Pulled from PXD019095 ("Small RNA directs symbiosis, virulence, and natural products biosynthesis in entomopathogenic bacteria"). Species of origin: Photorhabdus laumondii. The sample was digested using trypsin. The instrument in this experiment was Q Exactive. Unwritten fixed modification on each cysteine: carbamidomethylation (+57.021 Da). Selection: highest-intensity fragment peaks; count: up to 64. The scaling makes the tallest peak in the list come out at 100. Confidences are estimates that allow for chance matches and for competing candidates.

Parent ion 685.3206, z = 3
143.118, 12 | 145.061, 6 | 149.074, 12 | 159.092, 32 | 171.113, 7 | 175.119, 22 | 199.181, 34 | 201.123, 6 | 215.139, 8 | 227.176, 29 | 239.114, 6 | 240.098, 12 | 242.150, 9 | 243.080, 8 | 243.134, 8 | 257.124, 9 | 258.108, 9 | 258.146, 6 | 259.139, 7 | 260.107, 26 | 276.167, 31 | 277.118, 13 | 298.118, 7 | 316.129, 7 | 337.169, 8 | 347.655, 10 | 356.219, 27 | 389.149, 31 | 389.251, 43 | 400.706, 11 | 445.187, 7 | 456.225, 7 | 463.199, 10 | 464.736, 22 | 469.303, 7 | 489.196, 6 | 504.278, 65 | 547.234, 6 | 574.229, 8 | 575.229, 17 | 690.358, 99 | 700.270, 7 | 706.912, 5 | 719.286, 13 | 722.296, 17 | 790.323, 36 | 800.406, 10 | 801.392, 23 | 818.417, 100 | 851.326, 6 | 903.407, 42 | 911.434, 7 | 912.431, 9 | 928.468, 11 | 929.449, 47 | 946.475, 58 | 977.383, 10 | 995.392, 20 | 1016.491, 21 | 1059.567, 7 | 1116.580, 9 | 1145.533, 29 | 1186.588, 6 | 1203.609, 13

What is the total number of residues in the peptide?
16 residues in total.

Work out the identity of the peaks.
{"175.12": "y1 +R", "276.17": "y2 +T", "389.25": "y3 +I", "504.28": "y4 +D", "690.36": "y5 +W", "818.42": "y6 +Q", "946.48": "y7 +Q", "1059.57": "y8 +L", "1116.58": "y9 +G", "1203.61": "y10 +S", "260.11": "b2 +MQ", "389.15": "b3 +E", "575.23": "b4 +W", "722.30": "b5 +F", "995.39": "b8 +ESG", "259.14": "y2-NH3", "337.17": "y5-NH3^2+", "800.41": "y6-H2O", "801.39": "y6-NH3", "400.71": "y6-H2O^2+", "928.47": "y7-H2O", "929.45": "y7-NH3", "464.74": "y7-H2O^2+", "1186.59": "y10-NH3", "243.08": "b2-NH3", "977.38": "b8-H2O", "547.23": "a4", "143.12": "internal-GL-CO", "145.06": "internal-SG", "171.11": "internal-GL", "215.14": "internal-IT", "240.10": "internal-QE-H2O", "242.15": "internal-LQ", "257.12": "internal-QQ", "258.11": "internal-QE", "258.15": "internal-SGL", "277.12": "internal-FE", "298.12": "internal-EW-H2O", "316.13": "internal-EW", "445.19": "internal-EWF-H2O", "463.20": "internal-EWF", "159.09": "imm W"}

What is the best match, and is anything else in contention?
MQEWFESGLQQWDITR (99%)

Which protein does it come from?
Methionine--tRNA ligase (metG, Q7N6J6), residues 219 to 234.